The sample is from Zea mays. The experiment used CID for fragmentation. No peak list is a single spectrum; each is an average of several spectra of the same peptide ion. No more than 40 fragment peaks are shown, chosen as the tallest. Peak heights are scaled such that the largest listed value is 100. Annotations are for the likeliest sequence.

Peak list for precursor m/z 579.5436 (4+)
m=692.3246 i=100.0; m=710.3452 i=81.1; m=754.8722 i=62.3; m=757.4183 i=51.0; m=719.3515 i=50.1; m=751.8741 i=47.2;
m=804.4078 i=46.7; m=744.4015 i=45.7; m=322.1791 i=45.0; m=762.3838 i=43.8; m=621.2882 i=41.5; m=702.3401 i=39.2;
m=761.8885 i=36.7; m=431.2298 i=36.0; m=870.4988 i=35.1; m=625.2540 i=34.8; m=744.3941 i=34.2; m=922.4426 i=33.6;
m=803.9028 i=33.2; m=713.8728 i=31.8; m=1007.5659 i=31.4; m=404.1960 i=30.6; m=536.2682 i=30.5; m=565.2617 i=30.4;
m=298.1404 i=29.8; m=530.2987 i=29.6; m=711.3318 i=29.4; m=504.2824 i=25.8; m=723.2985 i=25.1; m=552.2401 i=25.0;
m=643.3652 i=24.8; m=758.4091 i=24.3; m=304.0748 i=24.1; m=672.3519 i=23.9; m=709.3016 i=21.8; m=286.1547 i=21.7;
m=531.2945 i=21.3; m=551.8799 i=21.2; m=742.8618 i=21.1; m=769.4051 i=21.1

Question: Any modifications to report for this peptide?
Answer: None.

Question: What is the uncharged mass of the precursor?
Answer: M = (m/z − 1.00728) × 4 = 2314.145 Da.

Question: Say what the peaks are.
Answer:
692.32,b7-H2O
710.35,b7
754.87,y12++
757.42,y6
719.35,y11++
322.18,b3
621.29,b6-H2O
431.23,y3
870.50,y7
1007.57,y8
404.20,b8++
530.30,y4
504.28,y8++
552.24,internal WDHL
643.37,y5
758.41,y6 M+1
531.29,y4 M+1

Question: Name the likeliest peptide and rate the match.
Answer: LAHTESAPAEWDHLNIVQQR
Estimated confidence: confident, 99%

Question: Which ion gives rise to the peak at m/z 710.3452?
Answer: Ion b7 is the peak at m/z 710.3452: the first 7 residues (LAHTESA), charge 1+.

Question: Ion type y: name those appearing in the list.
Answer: y3, y4, y5, y6, y7, y8, y11 and y12.